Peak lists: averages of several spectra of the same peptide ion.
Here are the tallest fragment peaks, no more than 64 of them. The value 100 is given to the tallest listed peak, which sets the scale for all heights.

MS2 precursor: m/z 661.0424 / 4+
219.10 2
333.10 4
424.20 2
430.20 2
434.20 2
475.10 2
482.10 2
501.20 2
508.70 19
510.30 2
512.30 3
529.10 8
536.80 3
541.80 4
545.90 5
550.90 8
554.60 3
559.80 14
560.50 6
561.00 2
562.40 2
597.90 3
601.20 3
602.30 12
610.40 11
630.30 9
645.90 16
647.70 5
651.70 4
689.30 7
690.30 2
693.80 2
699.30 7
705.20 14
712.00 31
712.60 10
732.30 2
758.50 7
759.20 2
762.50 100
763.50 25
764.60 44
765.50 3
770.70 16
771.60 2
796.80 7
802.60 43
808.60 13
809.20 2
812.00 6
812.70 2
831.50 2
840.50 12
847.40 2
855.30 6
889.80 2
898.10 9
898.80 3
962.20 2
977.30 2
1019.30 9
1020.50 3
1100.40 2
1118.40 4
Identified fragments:
m/z 219.10: b2
m/z 333.10: b3
m/z 430.20: b4
m/z 508.70: y12+++
m/z 529.10: b5
m/z 559.80: b11++
m/z 601.20: b12-H2O++
m/z 610.40: b12++
m/z 630.30: y10++
m/z 645.90: y17-H2O+++ or y17-NH3+++
m/z 689.30: b6
m/z 690.30: b6 iso1
m/z 705.20: y18+++
m/z 712.00: y11++
m/z 762.50: y12++
m/z 764.60: y20-H2O+++ or y20-NH3+++
m/z 770.70: y20+++
m/z 808.60: y21+++
m/z 812.00: y13++
m/z 840.50: y14++
m/z 898.10: y15++
m/z 1019.30: b10
m/z 1100.40: b11-H2O
m/z 1118.40: b11
Best candidate: AFNPVC(cam)GTDGVTYDNEC(cam)LLC(cam)AHK (prob. 0.99)
PTMs: carbamidomethylation on C6, carbamidomethylation on C17 and carbamidomethylation on C20 | Monoisotopic mass: 2640.1407 Da | From protein: Ovomucoid (P01005) | Protein's organism: Gallus gallus | Order not shown by the fragments: A1-F2, G7-T8, D14-K23

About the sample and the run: Species sampled: Gallus gallus. Ion dissociation was performed by CID. MS2 resolution: low (0.5 m/z tolerance).